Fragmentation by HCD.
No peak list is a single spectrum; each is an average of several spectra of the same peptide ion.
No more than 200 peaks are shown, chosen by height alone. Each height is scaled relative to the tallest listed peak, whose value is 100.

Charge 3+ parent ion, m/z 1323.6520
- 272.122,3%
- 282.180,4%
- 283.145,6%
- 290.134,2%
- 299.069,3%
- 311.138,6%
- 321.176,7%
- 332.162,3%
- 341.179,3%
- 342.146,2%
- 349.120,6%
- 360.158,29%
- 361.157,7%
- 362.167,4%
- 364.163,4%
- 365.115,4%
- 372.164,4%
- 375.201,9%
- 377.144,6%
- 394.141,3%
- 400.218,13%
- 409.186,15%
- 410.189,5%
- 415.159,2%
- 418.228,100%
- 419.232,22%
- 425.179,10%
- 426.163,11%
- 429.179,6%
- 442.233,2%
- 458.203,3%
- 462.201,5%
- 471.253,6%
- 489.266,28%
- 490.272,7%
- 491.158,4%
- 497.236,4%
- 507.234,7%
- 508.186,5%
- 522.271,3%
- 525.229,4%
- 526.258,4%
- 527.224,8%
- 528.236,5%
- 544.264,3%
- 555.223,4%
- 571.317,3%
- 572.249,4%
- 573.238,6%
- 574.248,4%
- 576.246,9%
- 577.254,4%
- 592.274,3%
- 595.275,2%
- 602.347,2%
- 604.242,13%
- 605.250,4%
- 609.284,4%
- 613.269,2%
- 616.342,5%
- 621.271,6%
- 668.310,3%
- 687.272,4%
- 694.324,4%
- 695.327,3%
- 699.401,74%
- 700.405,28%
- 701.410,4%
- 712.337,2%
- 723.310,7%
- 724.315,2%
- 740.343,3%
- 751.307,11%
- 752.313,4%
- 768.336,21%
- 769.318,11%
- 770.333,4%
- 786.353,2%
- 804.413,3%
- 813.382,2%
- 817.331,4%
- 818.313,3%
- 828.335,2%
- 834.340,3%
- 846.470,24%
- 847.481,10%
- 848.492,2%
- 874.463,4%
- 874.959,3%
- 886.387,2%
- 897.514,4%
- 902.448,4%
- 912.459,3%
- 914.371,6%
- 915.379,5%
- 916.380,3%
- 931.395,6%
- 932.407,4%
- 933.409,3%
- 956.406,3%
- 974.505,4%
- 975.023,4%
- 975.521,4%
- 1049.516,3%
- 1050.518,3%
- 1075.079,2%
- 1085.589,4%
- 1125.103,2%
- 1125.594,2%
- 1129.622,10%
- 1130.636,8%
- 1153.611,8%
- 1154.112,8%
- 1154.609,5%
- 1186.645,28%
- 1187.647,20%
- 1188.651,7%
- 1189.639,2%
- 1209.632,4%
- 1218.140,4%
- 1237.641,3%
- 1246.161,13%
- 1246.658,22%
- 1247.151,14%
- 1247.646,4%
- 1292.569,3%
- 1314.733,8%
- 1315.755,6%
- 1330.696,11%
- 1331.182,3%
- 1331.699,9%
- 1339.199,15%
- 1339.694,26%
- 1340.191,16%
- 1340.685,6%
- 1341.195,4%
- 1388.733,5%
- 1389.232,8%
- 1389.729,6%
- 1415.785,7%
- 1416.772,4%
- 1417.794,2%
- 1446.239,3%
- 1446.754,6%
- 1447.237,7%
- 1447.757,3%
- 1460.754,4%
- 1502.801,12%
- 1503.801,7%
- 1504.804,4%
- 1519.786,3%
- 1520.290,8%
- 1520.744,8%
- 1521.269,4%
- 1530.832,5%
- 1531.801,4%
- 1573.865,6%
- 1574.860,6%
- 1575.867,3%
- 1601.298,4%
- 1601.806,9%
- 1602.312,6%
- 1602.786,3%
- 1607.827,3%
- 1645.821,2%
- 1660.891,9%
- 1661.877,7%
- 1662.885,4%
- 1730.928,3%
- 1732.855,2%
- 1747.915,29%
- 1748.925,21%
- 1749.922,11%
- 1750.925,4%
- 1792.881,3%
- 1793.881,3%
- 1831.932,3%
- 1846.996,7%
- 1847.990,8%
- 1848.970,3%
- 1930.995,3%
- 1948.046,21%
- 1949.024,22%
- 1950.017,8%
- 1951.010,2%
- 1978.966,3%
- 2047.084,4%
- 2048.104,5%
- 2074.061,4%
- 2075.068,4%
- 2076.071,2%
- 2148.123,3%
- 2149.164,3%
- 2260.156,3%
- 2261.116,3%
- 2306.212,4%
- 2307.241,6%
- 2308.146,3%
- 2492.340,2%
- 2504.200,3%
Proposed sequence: DMIFNFYFDVWGQGTTVTVSSASTKGPSVFPLAPSSK, almost certain
Monoisotopic mass: 3967.9342 Da
Ions assigned:
321.18 y3
418.23 y4
489.27 y5
602.35 y6
699.40 y7
846.47 y8
1129.62 y11
1186.65 y12
1314.73 y13
1415.79 y14
1502.80 y15
1573.87 y16
1660.89 y17
1747.92 y18
874.46 y18(2+)
1847.00 y19
1948.05 y20
974.51 y20(2+)
2047.08 y21
2148.12 y22
1125.10 y23(2+)
2306.21 y24
1153.61 y24(2+)
1246.16 y26(2+)
1339.20 y27(2+)
1388.73 y28(2+)
1446.24 y29(2+)
1519.79 y30(2+)
1601.30 y31(2+)
360.16 b3
507.23 b4
621.27 b5
768.34 b6
931.40 b7
1292.57 b10
400.22 y4-18
471.25 y5-18
1730.93 y18-17
1931.00 y20-17
1237.64 y26-17(2+)
1330.70 y27-17(2+)
342.15 b3-18
604.24 b5-17
751.31 b6-17
914.37 b7-17
332.16 a3
740.34 a6
272.12 int PSS
282.18 int PLA
283.15 int FY-28
311.14 int FY
341.18 int GPSV
362.17 int FDV
372.16 int WGQ
375.20 int IFN
409.19 int FNF
425.18 int NFY
426.16 int YFD
458.20 int FYF
522.27 int IFNF
525.23 int YFDV
572.25 int FNFY
573.24 int FYFD
361.16 b3 iso1
410.19 int FNF iso1
419.23 y4 iso1
490.27 y5 iso1
574.25 int FYFD iso1
605.25 b5-17 iso1
700.41 y7 iso1
701.41 y7 iso2
752.31 b6-17 iso1
847.48 y8 iso1
848.49 y8 iso2
874.96 y18(2+) iso1
915.38 b7-17 iso1
916.38 b7-17 iso2
932.41 b7 iso1
933.41 b7 iso2
975.02 y20(2+) iso1
975.52 y20(2+) iso2
1125.59 y23(2+) iso1
1130.64 y11 iso1
1154.11 y24(2+) iso1
1154.61 y24(2+) iso2
1187.65 y12 iso1
1188.65 y12 iso2
1189.64 y12 iso3
1246.66 y26(2+) iso1
1247.15 y26(2+) iso2
1247.65 y26(2+) iso3
1315.76 y13 iso1
1331.18 y27-17(2+) iso1
1331.70 y27-17(2+) iso2
1339.69 y27(2+) iso1
1340.19 y27(2+) iso2
1340.69 y27(2+) iso3
1389.23 y28(2+) iso1
1389.73 y28(2+) iso2
1416.77 y14 iso1
1417.79 y14 iso2
1446.75 y29(2+) iso1
1447.24 y29(2+) iso2
1447.76 y29(2+) iso3
1503.80 y15 iso1
1504.80 y15 iso2
1520.29 y30(2+) iso1
1574.86 y16 iso1
1575.87 y16 iso2
1601.81 y31(2+) iso1
1602.31 y31(2+) iso2
1661.88 y17 iso1
1662.89 y17 iso2
1748.93 y18 iso1
1749.92 y18 iso2
1750.93 y18 iso3
1847.99 y19 iso1
1848.97 y19 iso2
1949.02 y20 iso1
1950.02 y20 iso2
1951.01 y20 iso3
2048.10 y21 iso1
2307.24 y24 iso1